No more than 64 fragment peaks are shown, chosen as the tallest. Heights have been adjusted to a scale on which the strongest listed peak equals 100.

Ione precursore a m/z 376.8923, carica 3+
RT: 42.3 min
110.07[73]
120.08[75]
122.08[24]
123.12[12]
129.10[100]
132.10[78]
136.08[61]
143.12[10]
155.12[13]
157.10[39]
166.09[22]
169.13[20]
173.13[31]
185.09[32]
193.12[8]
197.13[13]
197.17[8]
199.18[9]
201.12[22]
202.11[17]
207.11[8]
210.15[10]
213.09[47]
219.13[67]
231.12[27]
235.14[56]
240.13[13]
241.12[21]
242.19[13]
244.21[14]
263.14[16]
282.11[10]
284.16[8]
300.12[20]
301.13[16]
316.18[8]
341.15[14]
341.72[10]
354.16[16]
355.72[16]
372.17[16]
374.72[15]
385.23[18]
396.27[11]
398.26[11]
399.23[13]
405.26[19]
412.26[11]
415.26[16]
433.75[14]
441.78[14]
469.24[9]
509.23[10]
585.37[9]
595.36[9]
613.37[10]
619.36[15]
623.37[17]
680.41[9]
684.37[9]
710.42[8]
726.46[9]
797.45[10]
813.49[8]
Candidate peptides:
  SPDQKKIISL (0.99)
Cleavages seen: 6 of 9
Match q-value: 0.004
Protein: GRAM domain-containing protein 2B (GRAMD2B, Q96HH9)
Protein's organism: Homo sapiens
Ions assigned: y1 = 132.10; a2 = 157.10; b2 = 185.09; y2-18 = 201.12; y2 = 219.13; b3-18 = 282.11; b3 = 300.12; int. PDQ = 341.15; b7^2 = 399.23; int. PDQK = 469.24; b6 = 684.37; int. PDQKKI = 710.42; b7 = 797.45

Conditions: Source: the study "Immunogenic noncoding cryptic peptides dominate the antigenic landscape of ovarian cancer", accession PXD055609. Biological source: Homo sapiens. Experimental condition: clinical group: metastatic ovarian cancer; extract: HLA class I immunopeptidome. Protease treatment was omitted before the peptides were measured. The instrument in this experiment was Orbitrap Eclipse; ions were fragmented by HCD.